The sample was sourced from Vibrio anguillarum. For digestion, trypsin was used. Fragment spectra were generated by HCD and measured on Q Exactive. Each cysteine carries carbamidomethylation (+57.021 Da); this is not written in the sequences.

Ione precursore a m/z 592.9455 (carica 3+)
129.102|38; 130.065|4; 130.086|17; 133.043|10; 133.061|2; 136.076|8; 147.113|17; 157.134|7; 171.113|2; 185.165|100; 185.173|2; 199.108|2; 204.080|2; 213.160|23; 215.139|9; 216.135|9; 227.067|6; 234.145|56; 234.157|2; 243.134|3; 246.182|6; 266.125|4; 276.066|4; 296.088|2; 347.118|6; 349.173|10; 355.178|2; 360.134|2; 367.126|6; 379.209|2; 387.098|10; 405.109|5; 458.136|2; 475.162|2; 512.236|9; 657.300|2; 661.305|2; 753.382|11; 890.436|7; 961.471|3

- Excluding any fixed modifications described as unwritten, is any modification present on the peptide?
  The answer is no.

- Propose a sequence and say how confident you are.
  VIEDCAQAHGALYDSK
Probability correct: 99%

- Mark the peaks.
  a2 (185.165), y2 (234.145), y1-H2O (129.102), b2 (213.160), y1-NH3 (130.086), y1 (147.113), y7 (753.382), y3 (349.173), Imm-C(cam) (133.043), internal-EDC-H2O (387.098), internal-IE-CO (215.139), y2-H2O (216.135), y4 (512.236), Imm-Y (136.076), y8 (890.436), internal-EDC (405.109), internal-DC (276.066), internal-AHG (266.125), internal-IE (243.134), y9 (961.471), internal-DCAQ (475.162), internal-HGAL (379.209), internal-CAQ (360.134)

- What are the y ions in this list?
  y1, y2, y3, y4, y7, y8 and y9.